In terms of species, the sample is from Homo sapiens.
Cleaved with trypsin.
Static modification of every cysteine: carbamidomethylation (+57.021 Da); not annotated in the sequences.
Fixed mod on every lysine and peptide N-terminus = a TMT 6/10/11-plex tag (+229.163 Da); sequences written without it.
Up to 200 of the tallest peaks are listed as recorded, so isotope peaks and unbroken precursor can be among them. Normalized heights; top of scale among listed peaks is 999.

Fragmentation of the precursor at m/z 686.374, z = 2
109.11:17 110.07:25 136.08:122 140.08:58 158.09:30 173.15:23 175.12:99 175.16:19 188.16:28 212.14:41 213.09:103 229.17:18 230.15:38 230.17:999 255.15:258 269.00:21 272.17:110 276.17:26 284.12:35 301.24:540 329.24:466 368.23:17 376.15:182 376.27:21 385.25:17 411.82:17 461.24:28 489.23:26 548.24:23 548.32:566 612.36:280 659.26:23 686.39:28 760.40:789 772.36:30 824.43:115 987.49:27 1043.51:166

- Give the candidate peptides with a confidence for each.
  VPADPDYLPR
Est. probability: 95%

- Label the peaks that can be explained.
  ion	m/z
imm Y	136.08
y1-NH3	158.09
y1	175.12
internal DP	213.09
cleaved tag	230.17
y2-NH3	255.15
y2	272.17
internal PAD	284.12
a1	301.24
b1	329.24
y3-NH3	368.23
internal PDY	376.15
y3	385.25
internal PDYL	489.23
y4	548.32
b4	612.36
internal PADPDY	659.26
y6	760.40
b6	824.43
b7	987.49
y9	1043.51

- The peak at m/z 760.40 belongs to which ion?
  That peak, m/z 760.40, is y6: the last 6 residues (PDYLPR), charge 1+.

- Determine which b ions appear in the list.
  b1, b4, b6 and b7.

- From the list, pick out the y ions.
  y1, y2, y3, y4, y6 and y9.